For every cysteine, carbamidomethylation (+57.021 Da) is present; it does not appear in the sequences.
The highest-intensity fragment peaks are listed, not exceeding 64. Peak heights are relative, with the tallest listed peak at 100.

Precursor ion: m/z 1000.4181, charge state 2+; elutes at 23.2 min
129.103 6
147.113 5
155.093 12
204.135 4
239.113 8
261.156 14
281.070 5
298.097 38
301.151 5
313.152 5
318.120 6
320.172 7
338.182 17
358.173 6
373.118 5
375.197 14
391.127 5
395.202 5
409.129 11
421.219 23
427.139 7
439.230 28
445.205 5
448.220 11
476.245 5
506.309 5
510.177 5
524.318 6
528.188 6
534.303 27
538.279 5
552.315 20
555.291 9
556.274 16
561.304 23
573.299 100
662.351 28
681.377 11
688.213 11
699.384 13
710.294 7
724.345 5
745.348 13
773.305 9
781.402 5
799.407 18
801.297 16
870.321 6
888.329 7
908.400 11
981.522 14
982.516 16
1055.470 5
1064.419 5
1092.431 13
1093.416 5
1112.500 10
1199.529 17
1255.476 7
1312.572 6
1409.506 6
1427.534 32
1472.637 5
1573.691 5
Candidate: HCETCISGFYGDPTNGGK
P(correct): 99%
Mods: only the fixed ones
Chemical formula: C83H122N24O30S2
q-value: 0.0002
Protein: Attractin (ATRN, O75882)
Protein positions: 1088-1105
Protein's organism: Homo sapiens
Assigned peaks:
129.10	y1-H2O+
147.11	y1+
204.14	y2+
261.16	y3+
298.10	b2+
313.15	internal PTN
358.17	y4-NH3+
373.12	internal CET-H2O
375.20	y4+
391.13	internal CET
409.13	b3-H2O+
427.14	b3+
476.25	y5+
510.18	b4-H2O+
528.19	b4+
555.29	y6-H2O+
556.27	y6-NH3+
573.30	y6+
688.21	b5+
745.35	y8+
773.31	a6+
801.30	b6+
870.32	b7-H2O+
888.33	b7+
908.40	y9+
1055.47	y10+
1092.43	b9+
1112.50	y11+
1199.53	y12+
1255.48	b10+
1409.51	b12-H2O+
1427.53	b12+
1472.64	y14+
1573.69	y15+

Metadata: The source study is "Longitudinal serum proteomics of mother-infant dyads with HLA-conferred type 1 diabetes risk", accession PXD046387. Sample from Homo sapiens. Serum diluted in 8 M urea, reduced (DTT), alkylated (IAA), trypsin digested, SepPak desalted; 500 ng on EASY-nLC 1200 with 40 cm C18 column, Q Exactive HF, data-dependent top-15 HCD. Sample details: material: serum; clinical group: HLA-conferred type 1 diabetes risk. Proteins were digested with trypsin. Acquired on Q Exactive HF with HCD.